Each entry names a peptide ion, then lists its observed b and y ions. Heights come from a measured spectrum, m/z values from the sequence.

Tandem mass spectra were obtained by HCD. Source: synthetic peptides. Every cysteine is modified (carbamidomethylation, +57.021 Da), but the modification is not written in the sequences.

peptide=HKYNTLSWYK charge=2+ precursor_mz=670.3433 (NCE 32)
147.113 47 y(1)+
266.161 64 b(2)+
310.176 52 y(2)+
429.224 21 b(3)+
496.255 24 y(3)+
583.287 27 y(4)+
601.814 32 y(9)++
696.372 9 y(5)+
757.399 8 b(6)+
797.419 8 y(6)+
844.431 18 b(7)+
911.462 21 y(7)+
1030.510 19 b(8)+
1074.526 100 y(8)+
1193.574 19 b(9)+
1202.620 32 y(9)+

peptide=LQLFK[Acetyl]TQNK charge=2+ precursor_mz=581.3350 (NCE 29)
147.113 11 y(1)+
242.150 73 b(2)+
261.156 8 y(2)+
355.234 11 b(3)+
389.214 8 y(3)+
404.222 2 y(6)++
460.764 8 y(7)++
490.262 23 y(4)+
660.367 26 y(5)+
807.436 46 y(6)+
901.514 2 b(7)+
920.520 100 y(7)+

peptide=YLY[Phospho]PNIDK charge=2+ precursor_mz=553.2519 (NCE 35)
147.113 25 y(1)+
262.140 26 y(2)+
277.155 36 b(2)+
375.224 18 y(3)+
471.720 7 y(7)++
489.267 15 y(4)+
520.184 35 b(3)+
586.320 100 y(5)+
731.280 9 b(5)+
829.349 42 y(6)+
942.433 14 y(7)+